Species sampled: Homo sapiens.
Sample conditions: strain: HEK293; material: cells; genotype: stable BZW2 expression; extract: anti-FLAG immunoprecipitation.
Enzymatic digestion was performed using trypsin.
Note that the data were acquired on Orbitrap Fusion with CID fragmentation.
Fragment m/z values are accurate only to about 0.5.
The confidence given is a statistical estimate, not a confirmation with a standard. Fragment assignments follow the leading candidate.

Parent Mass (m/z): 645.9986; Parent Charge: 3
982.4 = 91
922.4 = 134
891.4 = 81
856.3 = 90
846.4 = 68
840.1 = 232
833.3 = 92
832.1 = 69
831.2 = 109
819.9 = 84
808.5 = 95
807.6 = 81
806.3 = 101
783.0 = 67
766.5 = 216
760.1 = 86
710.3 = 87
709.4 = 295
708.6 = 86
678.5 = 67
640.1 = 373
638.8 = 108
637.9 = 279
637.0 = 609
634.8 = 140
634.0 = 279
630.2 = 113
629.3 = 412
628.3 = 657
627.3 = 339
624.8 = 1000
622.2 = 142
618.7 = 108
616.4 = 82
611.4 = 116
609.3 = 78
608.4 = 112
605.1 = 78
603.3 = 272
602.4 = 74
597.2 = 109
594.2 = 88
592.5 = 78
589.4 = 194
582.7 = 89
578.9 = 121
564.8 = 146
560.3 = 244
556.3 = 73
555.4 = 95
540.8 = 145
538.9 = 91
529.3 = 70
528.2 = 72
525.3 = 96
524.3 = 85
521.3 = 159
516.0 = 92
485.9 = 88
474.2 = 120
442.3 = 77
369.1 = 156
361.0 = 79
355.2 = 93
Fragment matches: 608.4 (y5), 709.4 (y6 +T), 540.8 (y10++), 361.0 (y10+++), 766.5 (y14++), 840.1 (y15++ +M[Oxidation]), 856.3 (b7), 564.8 (b10++ +ANS), 708.6 (b13++ +VTS), 891.4 (b16++ +SLR[Label:13C(6)15N(4)]), 521.3 (y4 or b9++), 808.5 (y7 or b15++), 640.1 (precursor-H2O+++), 710.3 (y6 13C)
Interpretation: AWM[Oxidation]AEK[Label:13C(6)15N(2)]DANSVTSSLR[Label:13C(6)15N(4)]K[Label:13C(6)15N(2)] [almost certain, 99%]
Mods: oxidation on M3, a heavy SILAC label on K6, a heavy SILAC label on R16 and a heavy SILAC label on K17
Explained intensity: 21%
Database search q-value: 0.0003
Measured neutral mass: 1934.974 Da
Order taken from the database: A1-W2, A4-D7, A8-S10, S14-R16